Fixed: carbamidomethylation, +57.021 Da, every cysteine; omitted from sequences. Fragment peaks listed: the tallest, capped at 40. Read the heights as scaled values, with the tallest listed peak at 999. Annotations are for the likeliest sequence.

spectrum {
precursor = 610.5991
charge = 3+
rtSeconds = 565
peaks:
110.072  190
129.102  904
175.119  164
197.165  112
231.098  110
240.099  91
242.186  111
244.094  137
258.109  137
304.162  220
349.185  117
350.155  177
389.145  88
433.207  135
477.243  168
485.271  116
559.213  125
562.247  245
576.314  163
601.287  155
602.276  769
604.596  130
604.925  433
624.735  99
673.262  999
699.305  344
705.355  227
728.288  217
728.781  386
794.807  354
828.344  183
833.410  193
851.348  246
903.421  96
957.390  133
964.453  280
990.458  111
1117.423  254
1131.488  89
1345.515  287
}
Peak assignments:
110.072  imm. H
175.119  y1
242.186  b2
244.094  internal-DQ
304.162  y2
350.155  y5++
433.207  y3
485.271  b4
559.213  y8++
562.247  y4
604.596  prec-H2O+++
604.925  prec-NH3+++
624.735  y9++
673.262  y10++
699.305  y5
728.288  y11-H2O++
728.781  y11-NH3++
794.807  y12++
828.344  y6
851.348  y13++
957.390  y7
1117.423  y8
1131.488  b9
1345.515  y10
Peptide call: KLDQPMCEEHEEER (confidence 0.99)
PTMs: only the fixed ones
Calculated mass: 1828.7720 Da
Protein: Tripartite motif-containing 55 (Trim55, G3X8Y1)
Species: Mus musculus
Residues the ladder does not order: D3-Q4
Likely co-fragmented peptide: QEMQEVQSSR [z=2] - b2 258.109, y3 349.185, y4 477.243, y5 576.314, y6 705.355, y7 833.410, y8 964.453

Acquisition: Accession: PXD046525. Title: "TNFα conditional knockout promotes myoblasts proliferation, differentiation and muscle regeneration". Origin (species): Mus musculus. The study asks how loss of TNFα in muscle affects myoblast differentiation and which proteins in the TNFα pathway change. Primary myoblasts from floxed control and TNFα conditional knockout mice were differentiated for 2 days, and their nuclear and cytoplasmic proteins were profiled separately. Conditions of this sample: material: primary myoblasts; genotype: floxed control (Tnf flox); time: 2 days differentiation; extract: nuclear protein fraction. The digestion used trypsin. Acquired on Orbitrap Exploris 480 with HCD.